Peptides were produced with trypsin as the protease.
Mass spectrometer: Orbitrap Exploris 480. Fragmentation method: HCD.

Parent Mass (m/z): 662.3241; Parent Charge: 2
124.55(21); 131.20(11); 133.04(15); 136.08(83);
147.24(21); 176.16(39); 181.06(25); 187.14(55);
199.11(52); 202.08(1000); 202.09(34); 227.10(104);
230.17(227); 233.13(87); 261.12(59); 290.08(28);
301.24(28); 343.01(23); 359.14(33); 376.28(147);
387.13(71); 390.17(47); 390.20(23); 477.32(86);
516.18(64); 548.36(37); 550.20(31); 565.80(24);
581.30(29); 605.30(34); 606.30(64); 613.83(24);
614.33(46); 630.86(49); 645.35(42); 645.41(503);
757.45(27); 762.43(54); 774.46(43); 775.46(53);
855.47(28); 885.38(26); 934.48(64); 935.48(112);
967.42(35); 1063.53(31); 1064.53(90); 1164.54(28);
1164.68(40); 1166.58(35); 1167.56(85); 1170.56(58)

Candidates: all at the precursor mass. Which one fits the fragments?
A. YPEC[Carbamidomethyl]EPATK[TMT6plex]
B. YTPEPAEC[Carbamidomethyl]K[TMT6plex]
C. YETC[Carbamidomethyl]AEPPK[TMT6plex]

Candidate A.

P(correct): 99%
Fragment assignments: immonium C(cam) = 133.04 | immonium Y = 136.08 | cleaved tag = 230.17 | a2+ = 233.13 | b2+ = 261.12 | y1+ = 376.28 | internal-PEC[Carbamidomethyl] = 387.13 | b3+ = 390.17 | y2+ = 477.32 | internal-PEC[Carbamidomethyl]E = 516.18 | y3+ = 548.36 | b4+ = 550.20 | y4+ = 645.41 | y5+ = 774.46 | y6+ = 934.48 | y7+ = 1063.53